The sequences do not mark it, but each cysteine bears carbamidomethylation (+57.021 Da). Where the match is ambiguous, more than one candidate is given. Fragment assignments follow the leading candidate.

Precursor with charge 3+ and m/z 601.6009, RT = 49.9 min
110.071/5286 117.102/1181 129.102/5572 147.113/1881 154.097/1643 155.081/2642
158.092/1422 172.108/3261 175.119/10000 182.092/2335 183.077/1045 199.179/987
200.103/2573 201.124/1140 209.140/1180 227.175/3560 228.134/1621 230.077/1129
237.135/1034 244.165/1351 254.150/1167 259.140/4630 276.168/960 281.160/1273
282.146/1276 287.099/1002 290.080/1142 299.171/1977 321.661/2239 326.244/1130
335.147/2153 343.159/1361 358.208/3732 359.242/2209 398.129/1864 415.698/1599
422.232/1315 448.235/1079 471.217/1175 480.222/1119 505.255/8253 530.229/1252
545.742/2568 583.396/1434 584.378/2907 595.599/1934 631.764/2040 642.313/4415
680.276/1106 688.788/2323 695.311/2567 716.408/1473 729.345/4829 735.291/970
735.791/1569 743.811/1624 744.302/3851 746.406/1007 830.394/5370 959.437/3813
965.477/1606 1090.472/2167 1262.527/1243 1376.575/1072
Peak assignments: 175.12 -> y1; 335.15 -> y2; 448.24 -> y3; 505.26 -> y4; 642.31 -> y5; 321.66 -> y5++; 729.35 -> y6; 830.39 -> y7; 415.70 -> y7++; 959.44 -> y8; 480.22 -> y8++; 1090.47 -> y9; 545.74 -> y9++; 1262.53 -> y11; 631.76 -> y11++; 1376.58 -> y12; 688.79 -> y12++; 200.10 -> b2; 299.17 -> b3; 158.09 -> y1-NH3; 471.22 -> y8-H2O++; 680.28 -> y12-NH3++; 743.81 -> y13-H2O++; 744.30 -> y13-NH3++; 182.09 -> b2-H2O; 183.08 -> b2-NH3; 281.16 -> b3-H2O; 282.15 -> b3-NH3; 695.31 -> b7-H2O; 172.11 -> a2; 595.60 -> p-H2O+++; 228.13 -> internal-VQ; 287.10 -> internal-NGD; 110.07 -> H immonium
Candidate peptides:
#1 QAVQNGDMETSHGICR	0.99
Formula: C70H115N25O27S2
Theoretical neutral mass: 1801.7836 Da
Precursor error: -1.5 ppm
Bonds covered: 13 of 15
Protein match: Importin-13 (Ipo13, Q8K0C1)
Position in protein: 295-310
Organism: Mus musculus
Neutral mass: 1801.781 Da
Residues whose order the peaks leave open: Q1-A2, G6-D7

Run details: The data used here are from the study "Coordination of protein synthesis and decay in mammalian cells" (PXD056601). The biological material was derived from Mus musculus. The protease here was trypsin. For these measurements the instrument was Orbitrap Exploris 480 and fragmentation was done by HCD.